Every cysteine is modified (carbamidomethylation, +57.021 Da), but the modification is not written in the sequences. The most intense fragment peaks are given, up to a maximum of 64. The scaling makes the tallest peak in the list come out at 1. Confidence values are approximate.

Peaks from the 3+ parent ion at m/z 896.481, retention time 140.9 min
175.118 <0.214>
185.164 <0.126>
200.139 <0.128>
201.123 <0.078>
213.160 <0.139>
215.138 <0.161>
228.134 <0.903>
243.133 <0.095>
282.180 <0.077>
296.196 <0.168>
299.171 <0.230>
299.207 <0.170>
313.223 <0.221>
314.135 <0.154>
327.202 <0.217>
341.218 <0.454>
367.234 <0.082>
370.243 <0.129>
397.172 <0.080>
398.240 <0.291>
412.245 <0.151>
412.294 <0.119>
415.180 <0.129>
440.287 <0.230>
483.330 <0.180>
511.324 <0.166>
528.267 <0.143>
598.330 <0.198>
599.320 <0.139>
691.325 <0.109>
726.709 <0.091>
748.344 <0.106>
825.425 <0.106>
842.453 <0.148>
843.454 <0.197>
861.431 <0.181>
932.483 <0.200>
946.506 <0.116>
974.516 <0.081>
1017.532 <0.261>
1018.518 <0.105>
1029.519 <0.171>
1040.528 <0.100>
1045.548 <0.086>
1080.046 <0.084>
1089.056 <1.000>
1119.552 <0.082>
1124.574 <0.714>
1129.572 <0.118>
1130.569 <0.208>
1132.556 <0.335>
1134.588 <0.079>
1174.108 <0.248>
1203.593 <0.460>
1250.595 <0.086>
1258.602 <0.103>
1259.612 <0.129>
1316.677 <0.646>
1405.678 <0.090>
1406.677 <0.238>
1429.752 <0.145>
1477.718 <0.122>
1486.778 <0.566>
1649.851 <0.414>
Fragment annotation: y1 +R (175.118), y9 (1017.532), y10 +D (1132.556), y11 +A (1203.593), y12 +L (1316.677), y13 +I (1429.752), y14 +G (1486.778), y15 +Y (1649.851), y15^2 (825.425), y17^2 +TL (932.483), y19^2 +TD (1040.528), y20^2 +P (1089.056), y21^2 +A (1124.574), y22^2 +V (1174.108), b3 +GGI (228.134), b4 +I (341.218), b5 +V (440.287), b6 +A (511.324), y20-H2O^2 (1080.046), a3 (200.139), a4 (313.223), a5 (412.294), a6 (483.330), int IV-CO (185.164), int IV (213.160), int TL (215.138), int AVK (299.207), int PTD (314.135), int PTDT (415.180), int PTDTL (528.267), int PTDTLY (691.325)
Rank 1: GGIIVAPTDTLYGILADATNEEAVKR
Confidence: very high, 99%
Not ruled out: none close
PTMs: none
Formula: C118H195N31O40
Calculated monoisotopic mass: 2686.4178 Da
Share of listed intensity explained: 67%
Bonds covered: 14 of 25
Protein match: L-threonylcarbamoyladenylate synthase (aq_651, O66889)
Protein positions: 20-45
Measured neutral mass: 2686.421 Da
Order taken from the database: G1-I3, T8-D9, T10-L11, A18-K25

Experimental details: Sample origin: Aquifex aeolicus. Digestion protease: trypsin. Instrument: Q Exactive (fragmentation by HCD).